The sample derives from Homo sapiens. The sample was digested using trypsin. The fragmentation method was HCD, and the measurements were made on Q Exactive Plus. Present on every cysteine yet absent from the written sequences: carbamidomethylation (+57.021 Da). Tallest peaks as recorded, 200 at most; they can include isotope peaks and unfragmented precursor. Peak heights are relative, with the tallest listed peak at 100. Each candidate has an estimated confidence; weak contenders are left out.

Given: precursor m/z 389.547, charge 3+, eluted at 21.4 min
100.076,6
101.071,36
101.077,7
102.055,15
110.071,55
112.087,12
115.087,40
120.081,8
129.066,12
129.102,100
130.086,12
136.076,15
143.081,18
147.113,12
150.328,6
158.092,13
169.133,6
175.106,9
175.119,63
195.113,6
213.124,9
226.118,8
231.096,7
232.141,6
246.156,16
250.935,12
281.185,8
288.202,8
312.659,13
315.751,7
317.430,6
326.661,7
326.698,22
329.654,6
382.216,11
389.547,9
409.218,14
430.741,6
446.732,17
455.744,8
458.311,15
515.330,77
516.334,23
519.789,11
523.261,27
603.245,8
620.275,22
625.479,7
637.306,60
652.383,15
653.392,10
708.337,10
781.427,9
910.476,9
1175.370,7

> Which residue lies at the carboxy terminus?
R, arginine.

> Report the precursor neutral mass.
The value is 1165.619 Da, the product of (m/z − 1.00728) and 3.

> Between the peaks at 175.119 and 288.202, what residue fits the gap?
The match is leucine or isoleucine (L/I): gap 113.083, residue mass 113.084.

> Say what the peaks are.
175.119 [y1 +R], 288.202 [y2 +I], 458.311 [y4 +GL], 515.330 [y5 +G], 652.383 [y6 +H], 326.698 [y6 2+], 781.427 [y7 +E], 910.476 [y8 +E], 455.744 [y8 2+], 519.789 [y9 2+ +K], 129.066 [b2 +GA], 326.661 [b6 2+], 158.092 [y1-NH3], 382.216 [y7-H2O 2+], 446.732 [y8-H2O 2+], 120.081 [b3-H2O 2+], 101.071 [a2], 389.547 [precursor 3+], 102.055 [imm E], 110.071 [imm H], 112.087 [imm R-NH3], 516.334 [y5 iso1], 653.392 [y6 iso1]

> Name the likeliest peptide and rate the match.
GAKEEHGGLIR, probability 99%